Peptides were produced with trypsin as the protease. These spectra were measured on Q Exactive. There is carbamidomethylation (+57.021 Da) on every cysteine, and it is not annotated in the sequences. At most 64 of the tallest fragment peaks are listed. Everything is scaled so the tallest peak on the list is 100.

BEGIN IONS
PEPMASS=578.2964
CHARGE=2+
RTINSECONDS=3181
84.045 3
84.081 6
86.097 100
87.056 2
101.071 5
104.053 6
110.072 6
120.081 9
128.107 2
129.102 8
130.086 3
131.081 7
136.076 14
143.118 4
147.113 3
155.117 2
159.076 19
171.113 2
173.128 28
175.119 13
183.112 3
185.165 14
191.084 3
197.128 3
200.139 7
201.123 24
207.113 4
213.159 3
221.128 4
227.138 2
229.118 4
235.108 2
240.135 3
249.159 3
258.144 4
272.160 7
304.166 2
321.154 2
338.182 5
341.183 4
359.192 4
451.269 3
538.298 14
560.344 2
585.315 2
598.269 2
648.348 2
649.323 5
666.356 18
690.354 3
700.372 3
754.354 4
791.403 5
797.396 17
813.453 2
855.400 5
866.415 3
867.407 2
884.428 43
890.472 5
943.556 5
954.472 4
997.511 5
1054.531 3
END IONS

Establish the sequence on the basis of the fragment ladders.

Neutral precursor mass: 1154.578 Da, from m/z 578.2964 at charge 2+.

y series, C-terminal residue first, counted from water plus a proton (19.018):
y1 175.119: +156.101 = R
y2 338.182: +163.063 = Y
y3 451.269: +113.087 = L/I
y4 538.298: +87.029 = S
y5 666.356: +128.058 = Q
y6 797.396: +131.040 = M
y7 884.428: +87.032 = S
y8 997.511: +113.083 = L/I
y9 1054.531: +57.020 = G
MH+ exceeds the last y ion by 101.05, corresponding to T

Stepping through the b ions from the N-terminus, beginning from a proton (1.007):
b2 159.076: +158.069 = tentatively A + S, or G + T, order unknown
b3 272.160: +113.084 = L/I
b4 359.192: +87.032 = S

The matched sequence, TGLSMQSLYR, has a theoretical mass of 1154.575 Da. The masses do not tell L from I, so that choice is not read from the ladders.

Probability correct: 0.99
Ions assigned: Q-NH3 immonium = 84.045 | L/I immonium = 86.097 | Q immonium = 101.071 | M immonium = 104.053 | a2 = 131.081 | Y immonium = 136.076 | int(GL-CO) = 143.118 | b2 = 159.076 | int(GL) = 171.113 | int(LS-CO) = 173.128 | y1 = 175.119 | int(LS-H2O) = 183.112 | int(LS) = 201.123 | int(GLS-H2O) = 240.135 | int(GLS) = 258.144 | b3 = 272.160 | y2-NH3 = 321.154 | y2 = 338.182 | b4-H2O = 341.183 | b4 = 359.192 | y3 = 451.269 | y4 = 538.298 | y5-H2O = 648.348 | y5-NH3 = 649.323 | y5 = 666.356 | y6 = 797.396 | y7-H2O = 866.415 | y7-NH3 = 867.407 | y7 = 884.428 | y8 = 997.511 | y9 = 1054.531